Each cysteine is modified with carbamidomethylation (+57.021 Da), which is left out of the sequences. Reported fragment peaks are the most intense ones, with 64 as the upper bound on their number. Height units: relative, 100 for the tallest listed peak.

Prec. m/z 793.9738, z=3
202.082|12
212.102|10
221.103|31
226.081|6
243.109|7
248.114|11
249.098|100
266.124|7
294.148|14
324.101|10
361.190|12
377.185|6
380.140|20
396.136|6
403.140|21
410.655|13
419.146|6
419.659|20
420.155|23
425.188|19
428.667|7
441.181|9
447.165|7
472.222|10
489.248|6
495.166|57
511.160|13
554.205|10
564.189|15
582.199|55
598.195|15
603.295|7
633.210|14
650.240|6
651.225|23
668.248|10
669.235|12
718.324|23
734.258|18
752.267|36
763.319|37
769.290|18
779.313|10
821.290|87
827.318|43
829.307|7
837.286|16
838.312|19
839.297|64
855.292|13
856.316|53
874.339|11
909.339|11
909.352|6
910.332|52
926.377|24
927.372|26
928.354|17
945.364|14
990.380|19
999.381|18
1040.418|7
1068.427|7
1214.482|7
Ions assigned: 202.082 = internal SN, 221.103 = a2, 243.109 = internal NQ, 249.098 = b2, 294.148 = y2, 324.101 = internal YC, 377.185 = y3-CH4SO, 380.140 = b3, 403.140 = internal CNQ, 420.155 = b8-H2O²⁺, 441.181 = y3, 495.166 = b4, 554.205 = a5, 564.189 = b5-H2O, 582.199 = b5, 651.225 = b6-H2O, 669.235 = b6, 752.267 = b7-H2O, 769.290 = b15²⁺, 779.313 = y6-CH4SO, 839.297 = b8-H2O, 910.332 = b9-H2O, 928.354 = b9, 999.381 = b10
Call: (-17.03)-QHMDSSTSAASSSNYCNQM(+15.99)M(+15.99)K
Confidence: 0.98
Calculated mass: 2378.8872 Da; Mass error: +5.2 ppm; Explained intensity: 49%; Bonds covered: 10 of 20; Taxon: Bos taurus; Neutral mass: 2378.900 Da; Order not shown by the fragments: Q1-H2, T7-A9, S11-Y15, C16-Q18, M20-K21

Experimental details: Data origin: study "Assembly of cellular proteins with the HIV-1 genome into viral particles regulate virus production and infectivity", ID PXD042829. The sample is from Homo sapiens. Protease used: trypsin. Acquisition was done on Q Exactive. Where isotope peaks gave a fragment's charge, it was converted to its singly charged m/z.